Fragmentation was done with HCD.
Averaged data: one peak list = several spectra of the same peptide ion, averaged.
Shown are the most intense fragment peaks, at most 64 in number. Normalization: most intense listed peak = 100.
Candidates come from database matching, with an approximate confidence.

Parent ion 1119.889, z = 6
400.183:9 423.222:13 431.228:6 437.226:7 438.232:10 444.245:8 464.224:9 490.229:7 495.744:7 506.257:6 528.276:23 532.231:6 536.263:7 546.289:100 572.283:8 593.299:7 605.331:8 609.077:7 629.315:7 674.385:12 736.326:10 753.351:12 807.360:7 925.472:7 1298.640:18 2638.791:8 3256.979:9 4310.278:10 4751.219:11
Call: DYFPEPVTVSWNSGALTSGVHTFPAVLQ[Deamidated]SSGLYSLSSVVTVPSSSLGTQTYIC[Carbamidomethyl]NVNHKPSNTK
Assignment confidence: outside chance, 20%
Competing matches: DYFPEPVTVSWNSGALTSGVHTFPAVLQSSGLYSLSSVVTVPSSSLGTQ[Deamidated]TYIC[Carbamidomethyl]NVNHKPSNTK [outside chance, 20%]; DYFPEPVTVSWN[Deamidated]SGALTSGVHTFPAVLQSSGLYSLSSVVTVPSSSLGTQTYIC[Carbamidomethyl]NVNHKPSNTK [outside chance, 20%]
The fragments leave the site open.
Assignments for the first candidate:
400.183 9 int(PSNT)
423.222 13 int(PEPV)
431.228 6 y4-H2O
437.226 7 ?
438.232 10 ?
444.245 8 ?
464.224 9 ?
490.229 7 ?
495.744 7 ?
506.257 6 int(QTYI)
528.276 23 y5-H2O
532.231 6 ?
536.263 7 ?
546.289 100 y5
572.283 8 ?
593.299 7 ?
605.331 8 ?
609.077 7 ?
629.315 7 ?
674.385 12 y6
736.326 10 ?
753.351 12 ?
807.360 7 ?
925.472 7 y8
1298.640 18 y11
2638.791 8 ?
3256.979 9 ?
4310.278 10 ?
4751.219 11 ?